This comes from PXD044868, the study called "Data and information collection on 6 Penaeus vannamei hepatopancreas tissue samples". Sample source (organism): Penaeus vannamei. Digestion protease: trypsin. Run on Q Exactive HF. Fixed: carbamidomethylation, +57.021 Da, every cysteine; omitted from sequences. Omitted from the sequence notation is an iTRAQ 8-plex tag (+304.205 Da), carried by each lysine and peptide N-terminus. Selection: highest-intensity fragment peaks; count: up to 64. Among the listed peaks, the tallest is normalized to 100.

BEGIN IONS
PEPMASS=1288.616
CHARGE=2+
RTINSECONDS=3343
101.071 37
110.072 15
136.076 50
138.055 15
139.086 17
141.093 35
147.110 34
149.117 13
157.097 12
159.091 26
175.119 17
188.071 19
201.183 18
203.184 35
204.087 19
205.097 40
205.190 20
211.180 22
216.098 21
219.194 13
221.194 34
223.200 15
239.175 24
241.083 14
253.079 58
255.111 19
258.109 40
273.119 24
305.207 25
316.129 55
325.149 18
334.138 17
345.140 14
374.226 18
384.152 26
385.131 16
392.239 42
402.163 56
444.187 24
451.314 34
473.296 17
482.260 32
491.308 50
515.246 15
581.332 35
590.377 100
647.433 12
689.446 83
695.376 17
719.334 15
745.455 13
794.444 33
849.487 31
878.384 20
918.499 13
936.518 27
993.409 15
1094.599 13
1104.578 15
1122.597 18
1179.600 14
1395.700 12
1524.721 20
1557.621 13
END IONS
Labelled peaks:
205.10	y1 +W
334.14	y2 +E
719.33	y6
392.24	b1 +S
491.31	b2 +V
590.38	b3 +V
689.45	b4 +V
849.49	b5 +C
936.52	b6 +S
1122.60	b7 +W
1179.60	b8 +G
1395.70	b10 +SE
1524.72	b11 +E
316.13	y2-H2O
444.19	y3-H2O
473.30	b2-H2O
918.50	b6-H2O
1104.58	b7-H2O
1094.60	a7
273.12	GSQ internal
345.14	SQE internal
402.16	GSQE internal
101.07	immonium Q
136.08	immonium Y
159.09	immonium W
Best match: SVVVCSWGSEEYGLIGSQEW
Estimated confidence: 99%
Modified residues: only the fixed ones
Chemical formula: C108[13C]7H170N27[15N]O37S
Monoisotopic mass: 2575.2208 Da
Matched intensity: 48%
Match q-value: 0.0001
Peptide ends: one end was not made by the enzyme
Order not shown by the fragments: S9-E10, Y12-L14, I15-Q18